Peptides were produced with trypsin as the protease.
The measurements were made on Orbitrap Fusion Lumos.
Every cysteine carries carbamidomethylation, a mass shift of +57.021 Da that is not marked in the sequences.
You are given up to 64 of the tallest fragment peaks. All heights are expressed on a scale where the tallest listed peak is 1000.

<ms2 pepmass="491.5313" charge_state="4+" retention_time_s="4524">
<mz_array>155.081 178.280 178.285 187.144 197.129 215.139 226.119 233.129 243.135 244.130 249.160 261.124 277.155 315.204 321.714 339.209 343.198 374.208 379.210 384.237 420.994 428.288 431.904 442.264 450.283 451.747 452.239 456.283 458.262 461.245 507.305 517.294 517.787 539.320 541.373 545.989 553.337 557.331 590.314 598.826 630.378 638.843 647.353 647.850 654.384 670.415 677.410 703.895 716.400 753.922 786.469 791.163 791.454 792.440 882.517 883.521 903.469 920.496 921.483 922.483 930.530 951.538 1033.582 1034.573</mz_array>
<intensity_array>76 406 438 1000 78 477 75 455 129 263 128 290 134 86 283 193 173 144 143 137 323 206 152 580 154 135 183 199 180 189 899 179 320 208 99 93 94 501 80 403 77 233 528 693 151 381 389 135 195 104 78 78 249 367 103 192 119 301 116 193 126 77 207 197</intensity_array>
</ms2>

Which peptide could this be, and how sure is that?
TLDKVLPYLENGIGFRK
Posterior probability: 99%
Runners-up: none in contention

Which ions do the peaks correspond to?
mz,ion
187.144,a2
197.129,b2-H2O
215.139,b2
233.129,PY-CO internal
243.135,LE internal
244.130,DK internal
249.160,YL-CO internal
261.124,PY internal
277.155,YL internal
339.209,y6^2+
343.198,DKV internal
374.208,LPY internal
384.237,b7^2+
431.904,y11^3+
450.283,y3
451.747,y8-H2O^2+
452.239,y8-NH3^2+
456.283,LDKV internal
458.262,b4
507.305,y4
517.294,y9^2+
539.320,b5-H2O
557.331,b5
590.314,y10-NH3^2+
598.826,y10^2+
638.843,y11-NH3^2+
647.353,y11^2+
647.850,y11^2+ iso1
670.415,b6
677.410,y6
703.895,y12^2+
791.454,y7
903.469,y8-NH3
920.496,y8
930.530,b8
1033.582,y9

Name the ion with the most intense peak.
The signal at m/z 187.144 corresponds to a2, namely the first 2 residues (TL), charge 1+, minus CO.